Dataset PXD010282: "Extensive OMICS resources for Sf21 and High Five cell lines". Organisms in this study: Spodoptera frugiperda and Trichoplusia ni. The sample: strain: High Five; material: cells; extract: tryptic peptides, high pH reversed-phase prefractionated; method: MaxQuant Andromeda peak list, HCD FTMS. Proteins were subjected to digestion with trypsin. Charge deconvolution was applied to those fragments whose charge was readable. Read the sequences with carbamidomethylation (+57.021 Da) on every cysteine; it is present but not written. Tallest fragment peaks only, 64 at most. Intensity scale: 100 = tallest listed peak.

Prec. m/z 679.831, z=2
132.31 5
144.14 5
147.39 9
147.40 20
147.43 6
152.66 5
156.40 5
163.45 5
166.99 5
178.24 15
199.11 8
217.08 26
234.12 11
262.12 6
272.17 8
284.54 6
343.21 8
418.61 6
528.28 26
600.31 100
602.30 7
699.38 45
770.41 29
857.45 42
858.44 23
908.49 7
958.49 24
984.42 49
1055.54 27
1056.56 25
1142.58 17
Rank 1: SESPTSAVGAEAPR
Probability: 99%
Close rivals: none close
Elemental formula: C55H91N17O23; Calculated monoisotopic mass: 1357.6474 Da; Explained intensity: 62%; Backbone bonds with an ion: 9 of 13; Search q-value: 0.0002; Precursor neutral mass: 1357.647 Da
Explained peaks:
mz,ion
272.17,y2
343.21,y3
600.31,y6
699.38,y7
770.41,y8
857.45,y9
958.49,y10
1055.54,y11
528.28,y11^2+
1142.58,y12
217.08,b2
199.11,internal-PT